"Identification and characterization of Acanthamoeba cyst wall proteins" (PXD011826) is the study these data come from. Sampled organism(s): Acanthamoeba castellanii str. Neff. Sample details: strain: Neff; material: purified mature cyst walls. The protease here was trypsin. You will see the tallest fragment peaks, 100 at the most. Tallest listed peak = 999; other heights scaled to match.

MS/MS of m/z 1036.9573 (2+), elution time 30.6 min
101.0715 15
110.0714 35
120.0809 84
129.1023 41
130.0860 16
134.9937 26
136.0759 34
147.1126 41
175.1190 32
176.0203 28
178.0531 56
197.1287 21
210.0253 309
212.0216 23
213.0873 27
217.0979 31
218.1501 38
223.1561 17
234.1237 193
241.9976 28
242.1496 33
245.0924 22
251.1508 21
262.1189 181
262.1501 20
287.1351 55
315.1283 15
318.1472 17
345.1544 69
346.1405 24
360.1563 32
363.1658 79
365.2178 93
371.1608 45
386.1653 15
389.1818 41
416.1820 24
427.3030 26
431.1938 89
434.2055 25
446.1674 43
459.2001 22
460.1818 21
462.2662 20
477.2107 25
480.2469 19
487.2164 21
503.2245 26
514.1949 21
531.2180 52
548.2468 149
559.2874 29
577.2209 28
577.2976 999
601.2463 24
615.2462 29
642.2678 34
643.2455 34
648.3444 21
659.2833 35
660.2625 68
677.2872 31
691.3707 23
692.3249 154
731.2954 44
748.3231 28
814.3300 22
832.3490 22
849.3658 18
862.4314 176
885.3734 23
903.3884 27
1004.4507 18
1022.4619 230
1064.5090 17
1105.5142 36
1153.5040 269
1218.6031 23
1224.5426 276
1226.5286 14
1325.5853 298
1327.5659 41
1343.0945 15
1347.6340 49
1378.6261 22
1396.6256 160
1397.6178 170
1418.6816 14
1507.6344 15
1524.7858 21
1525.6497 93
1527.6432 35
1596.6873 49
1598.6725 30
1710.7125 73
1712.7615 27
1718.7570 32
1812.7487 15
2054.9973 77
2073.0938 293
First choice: NFTNAEATAMC[+57.0215]GLDPDFAK (confident, 99%)
PTMs: carbamidomethylation on C11
Chemical formula: C88H133N23O31S2
Calculated monoisotopic mass: 2071.8979 Da
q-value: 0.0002
Source protein: Catalase (ACA1_146430, L8GTK5)
Organism: Acanthamoeba castellanii
Fragment matches:
577.2976,y5
1325.5853,y12
1224.5426,y11
1153.5040,y10
1022.4619,y9
234.1237,a2
262.1189,b2
862.4314,y8
1397.6178,y13 isotope
1396.6256,y13
692.3249,y6
548.2468,b5
365.2178,y3
1525.6497,y14
431.1938,int. PDFA
120.0809,F immonium
363.1658,b3
345.1544,b3-H2O
660.2625,b6-NH3
287.1351,int. TNA
531.2180,b5-NH3
1596.6873,y15
731.2954,b7-NH3
446.1674,int. C[+57.0215]GLD
147.1126,y1
129.1023,y1-H2O
218.1501,y2
659.2833,b6-H2O
360.1563,int. PDF
677.2872,b6
559.2874,y5-H2O
748.3231,b7
213.0873,int. DP
903.3884,b9-NH3
503.2245,y9-NH3++
434.2055,int. FTNA
477.2107,b4
346.1405,b3-NH3
245.0924,b2-NH3
832.3490,b8-NH3
1378.6261,y13-H2O
459.2001,b4-H2O
460.1818,b4-NH3
480.2469,y4
1004.4507,y9-H2O
849.3658,b8
130.0860,y1-NH3
386.1653,int. NAEA
315.1283,int. NAE